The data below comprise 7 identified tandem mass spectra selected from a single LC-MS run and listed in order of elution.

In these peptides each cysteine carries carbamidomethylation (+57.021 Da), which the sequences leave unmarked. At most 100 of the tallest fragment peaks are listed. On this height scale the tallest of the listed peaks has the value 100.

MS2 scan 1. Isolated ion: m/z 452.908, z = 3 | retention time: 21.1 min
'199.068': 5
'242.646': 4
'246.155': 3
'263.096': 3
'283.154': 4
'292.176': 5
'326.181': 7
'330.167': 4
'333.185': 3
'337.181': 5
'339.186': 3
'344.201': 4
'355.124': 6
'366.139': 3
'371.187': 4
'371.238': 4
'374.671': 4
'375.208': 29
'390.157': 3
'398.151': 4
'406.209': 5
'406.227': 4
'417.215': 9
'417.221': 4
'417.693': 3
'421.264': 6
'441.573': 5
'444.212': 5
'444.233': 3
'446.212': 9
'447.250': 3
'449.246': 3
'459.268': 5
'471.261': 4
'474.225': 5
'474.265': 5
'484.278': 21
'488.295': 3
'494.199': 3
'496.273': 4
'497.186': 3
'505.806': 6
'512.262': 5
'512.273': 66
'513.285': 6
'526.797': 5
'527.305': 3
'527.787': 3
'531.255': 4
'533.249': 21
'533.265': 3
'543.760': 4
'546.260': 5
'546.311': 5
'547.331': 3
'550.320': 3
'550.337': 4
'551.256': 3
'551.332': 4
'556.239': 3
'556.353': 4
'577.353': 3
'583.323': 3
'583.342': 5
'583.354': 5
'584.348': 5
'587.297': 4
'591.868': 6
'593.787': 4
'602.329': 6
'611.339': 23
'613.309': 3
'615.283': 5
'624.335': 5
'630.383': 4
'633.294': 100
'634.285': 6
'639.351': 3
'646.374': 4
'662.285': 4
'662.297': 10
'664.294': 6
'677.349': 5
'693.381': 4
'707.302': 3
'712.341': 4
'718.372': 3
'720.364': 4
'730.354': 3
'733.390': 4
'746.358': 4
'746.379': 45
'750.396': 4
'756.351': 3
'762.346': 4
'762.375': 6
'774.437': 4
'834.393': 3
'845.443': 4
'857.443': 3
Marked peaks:
* 417.22 = y3
* 546.26 = y4
* 633.29 = y5
* 746.38 = y6
* 845.44 = y7
* 375.21 = b3
* 512.27 = b4
* 611.34 = b5
* 406.23 = b7++
* 615.28 = y5-H2O
* 484.28 = a4
* 583.34 = a5
* 330.17 = internal-ISE
ID: RAFHVISENQR 99%

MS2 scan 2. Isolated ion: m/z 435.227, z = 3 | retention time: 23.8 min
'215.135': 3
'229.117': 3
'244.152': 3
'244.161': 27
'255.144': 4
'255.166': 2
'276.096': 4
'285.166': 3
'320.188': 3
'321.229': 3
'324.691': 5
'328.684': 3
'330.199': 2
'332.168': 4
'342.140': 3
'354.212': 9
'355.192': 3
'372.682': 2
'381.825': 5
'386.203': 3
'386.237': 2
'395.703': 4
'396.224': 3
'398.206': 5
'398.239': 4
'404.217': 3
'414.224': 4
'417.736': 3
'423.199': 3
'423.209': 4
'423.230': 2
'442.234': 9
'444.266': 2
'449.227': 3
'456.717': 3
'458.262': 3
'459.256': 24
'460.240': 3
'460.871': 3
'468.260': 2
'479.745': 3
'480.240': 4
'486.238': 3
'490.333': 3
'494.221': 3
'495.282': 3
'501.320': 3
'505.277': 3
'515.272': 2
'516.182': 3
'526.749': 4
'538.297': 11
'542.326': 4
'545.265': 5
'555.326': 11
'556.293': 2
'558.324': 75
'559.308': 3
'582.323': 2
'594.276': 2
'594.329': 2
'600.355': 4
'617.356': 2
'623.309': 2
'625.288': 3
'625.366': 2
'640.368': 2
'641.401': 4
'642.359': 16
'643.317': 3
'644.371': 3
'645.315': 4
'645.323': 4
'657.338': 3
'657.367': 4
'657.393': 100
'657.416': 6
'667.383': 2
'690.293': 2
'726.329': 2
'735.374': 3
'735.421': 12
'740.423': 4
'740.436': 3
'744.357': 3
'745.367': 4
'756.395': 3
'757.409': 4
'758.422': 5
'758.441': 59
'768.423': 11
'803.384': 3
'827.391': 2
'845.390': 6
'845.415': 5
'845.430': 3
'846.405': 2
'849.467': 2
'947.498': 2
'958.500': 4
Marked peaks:
* 556.29 = y6
* 657.34 = y7
* 744.36 = y8
* 372.68 = y8++
* 845.42 = y9
* 423.21 = y9++
* 958.50 = y10
* 479.75 = y10++
* 545.27 = y11++
* 215.14 = b2
* 459.26 = b4
* 827.39 = y9-H2O
ID: TIMLTSTHSGAGK 90%

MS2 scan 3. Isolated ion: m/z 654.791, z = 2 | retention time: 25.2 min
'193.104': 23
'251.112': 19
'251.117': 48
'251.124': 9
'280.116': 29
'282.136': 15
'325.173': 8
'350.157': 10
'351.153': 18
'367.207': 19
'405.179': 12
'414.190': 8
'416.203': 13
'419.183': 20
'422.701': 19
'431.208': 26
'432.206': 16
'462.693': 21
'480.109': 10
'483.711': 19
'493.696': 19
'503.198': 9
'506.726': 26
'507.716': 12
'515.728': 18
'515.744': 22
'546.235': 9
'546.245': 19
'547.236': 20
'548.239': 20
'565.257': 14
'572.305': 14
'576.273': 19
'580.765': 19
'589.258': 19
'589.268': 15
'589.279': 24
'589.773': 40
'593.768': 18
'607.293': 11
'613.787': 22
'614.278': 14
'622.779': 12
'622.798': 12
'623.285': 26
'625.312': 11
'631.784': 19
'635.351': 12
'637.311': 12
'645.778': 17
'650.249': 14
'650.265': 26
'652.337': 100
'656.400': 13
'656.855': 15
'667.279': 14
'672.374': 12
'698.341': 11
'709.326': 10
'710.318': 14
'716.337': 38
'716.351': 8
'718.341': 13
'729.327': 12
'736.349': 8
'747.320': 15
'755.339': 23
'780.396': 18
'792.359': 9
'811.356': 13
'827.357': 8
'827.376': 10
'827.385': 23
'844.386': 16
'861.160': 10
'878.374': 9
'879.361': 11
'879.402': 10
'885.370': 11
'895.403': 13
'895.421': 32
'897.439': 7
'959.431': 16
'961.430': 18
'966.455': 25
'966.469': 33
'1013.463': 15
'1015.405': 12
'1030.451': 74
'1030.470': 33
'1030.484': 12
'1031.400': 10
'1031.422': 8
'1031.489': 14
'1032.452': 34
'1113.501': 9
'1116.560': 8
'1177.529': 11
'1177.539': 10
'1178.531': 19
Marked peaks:
* 431.21 = y3
* 546.24 = y4
* 716.34 = y6
* 844.39 = y7
* 422.70 = y7++
* 959.43 = y8
* 1030.47 = y9
* 515.73 = y9++
* 1177.53 = y10
* 589.27 = y10++
* 350.16 = b3
* 650.27 = b6
* 878.37 = b8
* 367.21 = y3-CH4SO
* 698.34 = y6-H2O
* 827.38 = y7-NH3
* 414.19 = y7-NH3++
* 966.47 = y9-CH4SO
* 506.73 = y9-H2O++
* 580.77 = y10-NH3++
* 251.12 = a2
* 645.78 = parent-H2O++
ID: MFADQGIDHM[Oxidation]K 95%

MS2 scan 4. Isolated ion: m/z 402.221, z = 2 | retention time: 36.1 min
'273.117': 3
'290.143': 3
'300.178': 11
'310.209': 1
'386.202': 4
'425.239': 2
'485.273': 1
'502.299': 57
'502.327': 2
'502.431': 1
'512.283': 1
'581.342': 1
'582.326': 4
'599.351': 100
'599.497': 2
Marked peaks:
* 502.30 = y5
* 599.35 = y6
* 300.18 = y6++
* 485.27 = y5-NH3
* 582.33 = y6-NH3
ID: FGPAGINK 85%; another sequence or form 15%

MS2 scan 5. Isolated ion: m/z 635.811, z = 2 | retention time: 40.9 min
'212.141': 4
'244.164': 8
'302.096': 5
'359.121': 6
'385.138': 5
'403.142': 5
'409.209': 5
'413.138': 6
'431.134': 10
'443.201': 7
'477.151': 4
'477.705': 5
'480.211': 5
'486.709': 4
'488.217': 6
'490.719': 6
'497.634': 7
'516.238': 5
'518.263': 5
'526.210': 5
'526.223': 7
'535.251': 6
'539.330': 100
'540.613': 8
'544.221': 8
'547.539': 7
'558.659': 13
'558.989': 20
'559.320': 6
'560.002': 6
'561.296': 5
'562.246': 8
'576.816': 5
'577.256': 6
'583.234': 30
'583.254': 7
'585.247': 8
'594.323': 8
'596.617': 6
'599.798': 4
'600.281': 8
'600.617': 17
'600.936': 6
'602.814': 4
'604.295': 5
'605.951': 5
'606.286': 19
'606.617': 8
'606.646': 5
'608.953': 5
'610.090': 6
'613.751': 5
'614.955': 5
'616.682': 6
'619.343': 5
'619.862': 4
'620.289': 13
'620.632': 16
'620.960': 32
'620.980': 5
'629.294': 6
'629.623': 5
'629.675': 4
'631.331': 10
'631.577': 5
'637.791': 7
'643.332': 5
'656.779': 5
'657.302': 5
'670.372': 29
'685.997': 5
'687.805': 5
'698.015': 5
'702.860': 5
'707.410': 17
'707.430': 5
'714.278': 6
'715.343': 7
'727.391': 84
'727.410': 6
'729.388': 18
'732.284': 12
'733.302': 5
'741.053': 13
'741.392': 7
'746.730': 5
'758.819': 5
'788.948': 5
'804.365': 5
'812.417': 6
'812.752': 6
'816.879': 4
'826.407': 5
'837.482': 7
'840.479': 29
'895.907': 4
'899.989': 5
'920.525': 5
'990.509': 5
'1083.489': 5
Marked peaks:
* 539.33 = y5
* 670.37 = y6
* 727.39 = y7
* 840.48 = y8
* 302.10 = b3
* 431.13 = b4
* 544.22 = b5
* 732.28 = b7
* 413.14 = b4-H2O
* 526.21 = b5-H2O
* 583.23 = b6-H2O
* 714.28 = b7-H2O
* 403.14 = a4
ID: EGDELGMPGPLR 90%

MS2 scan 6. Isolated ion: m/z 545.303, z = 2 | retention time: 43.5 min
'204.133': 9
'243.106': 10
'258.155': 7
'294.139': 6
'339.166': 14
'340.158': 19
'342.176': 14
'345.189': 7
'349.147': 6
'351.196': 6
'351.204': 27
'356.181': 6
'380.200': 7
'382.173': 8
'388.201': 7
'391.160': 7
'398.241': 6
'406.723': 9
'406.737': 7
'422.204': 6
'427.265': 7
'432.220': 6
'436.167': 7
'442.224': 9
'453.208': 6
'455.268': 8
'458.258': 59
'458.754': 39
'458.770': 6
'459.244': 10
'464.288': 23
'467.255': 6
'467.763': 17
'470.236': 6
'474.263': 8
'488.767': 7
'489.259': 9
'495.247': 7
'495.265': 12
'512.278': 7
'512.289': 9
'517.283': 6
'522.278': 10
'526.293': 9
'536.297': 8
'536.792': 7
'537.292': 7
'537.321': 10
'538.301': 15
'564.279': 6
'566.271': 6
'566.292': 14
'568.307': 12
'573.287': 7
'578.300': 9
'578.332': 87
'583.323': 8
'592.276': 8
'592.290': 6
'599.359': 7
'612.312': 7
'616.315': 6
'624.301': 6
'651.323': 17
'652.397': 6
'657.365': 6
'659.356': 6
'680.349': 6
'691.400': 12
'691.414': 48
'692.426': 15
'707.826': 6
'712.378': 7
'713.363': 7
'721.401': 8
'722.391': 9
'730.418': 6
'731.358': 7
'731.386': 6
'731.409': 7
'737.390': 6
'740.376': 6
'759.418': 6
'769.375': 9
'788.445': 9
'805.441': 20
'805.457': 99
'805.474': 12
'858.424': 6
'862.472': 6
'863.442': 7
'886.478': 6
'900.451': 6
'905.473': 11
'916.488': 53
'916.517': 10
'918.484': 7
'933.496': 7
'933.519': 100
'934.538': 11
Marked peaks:
* 204.13 = y2
* 351.20 = y3
* 464.29 = y4
* 578.33 = y5
* 691.41 = y6
* 805.46 = y7
* 933.52 = y8
* 467.26 = y8++
* 512.28 = b5
* 886.48 = b8
* 788.45 = y7-NH3
* 916.49 = y8-NH3
* 458.75 = y8-NH3++
* 382.17 = b4-NH3
* 495.27 = b5-NH3
* 721.40 = b7-H2O
* 722.39 = b7-NH3
* 536.30 = parent-H2O++
* 536.79 = parent-NH3++
* 342.18 = internal-VQN
* 470.24 = internal-QNLN
* 537.29 = parent-NH3++ iso1
ID: GVQNLNLFGK 99%

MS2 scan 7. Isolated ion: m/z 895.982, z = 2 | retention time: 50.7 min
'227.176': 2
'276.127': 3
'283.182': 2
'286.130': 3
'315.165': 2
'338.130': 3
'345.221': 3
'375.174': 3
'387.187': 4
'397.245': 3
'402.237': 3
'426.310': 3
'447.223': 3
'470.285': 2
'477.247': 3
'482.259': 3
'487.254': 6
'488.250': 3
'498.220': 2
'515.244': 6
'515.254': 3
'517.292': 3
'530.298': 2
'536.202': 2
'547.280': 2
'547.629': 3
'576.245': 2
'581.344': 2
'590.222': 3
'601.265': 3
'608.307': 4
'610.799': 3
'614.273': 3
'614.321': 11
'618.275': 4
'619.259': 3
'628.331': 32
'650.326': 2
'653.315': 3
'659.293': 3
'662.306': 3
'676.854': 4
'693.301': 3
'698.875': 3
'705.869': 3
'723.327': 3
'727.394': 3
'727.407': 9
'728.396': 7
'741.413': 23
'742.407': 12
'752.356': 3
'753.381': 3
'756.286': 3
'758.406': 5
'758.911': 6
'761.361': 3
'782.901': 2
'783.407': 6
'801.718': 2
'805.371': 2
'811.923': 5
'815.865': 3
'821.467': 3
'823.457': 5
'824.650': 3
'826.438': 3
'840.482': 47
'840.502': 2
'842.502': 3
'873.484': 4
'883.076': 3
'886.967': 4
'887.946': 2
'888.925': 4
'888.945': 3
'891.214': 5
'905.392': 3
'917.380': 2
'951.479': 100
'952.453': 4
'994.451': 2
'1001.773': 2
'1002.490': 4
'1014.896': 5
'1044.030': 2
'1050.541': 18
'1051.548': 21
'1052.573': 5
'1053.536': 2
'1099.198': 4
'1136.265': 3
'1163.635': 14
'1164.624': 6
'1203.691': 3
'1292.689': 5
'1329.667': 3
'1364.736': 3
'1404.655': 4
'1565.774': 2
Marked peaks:
* 753.38 = y7
* 951.48 = y9
* 1050.54 = y10
* 1163.64 = y11
* 782.90 = y15++
* 227.18 = b2
* 628.33 = b6
* 741.41 = b7
* 840.48 = b8
* 482.26 = b5-H2O
* 823.46 = b8-NH3
* 886.97 = parent-H2O++
* 387.19 = internal-ISDA
* 1051.55 = y10 iso1
ID: IISDAQLVPTDFGSSIK 90%

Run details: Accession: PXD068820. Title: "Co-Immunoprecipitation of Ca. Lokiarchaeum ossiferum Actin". The sample was taken from Candidatus Lokiarchaeum ossiferum. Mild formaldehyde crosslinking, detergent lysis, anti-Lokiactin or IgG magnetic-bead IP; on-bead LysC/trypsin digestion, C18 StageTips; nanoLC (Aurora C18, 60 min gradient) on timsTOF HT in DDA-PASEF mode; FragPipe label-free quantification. Recorded for this sample: material: formaldehyde-crosslinked cell lysate; treatment: IgG beads (control); extract: immunoprecipitation, on-bead digest. Protease: trypsin. Acquisition was done on timsTOF HT.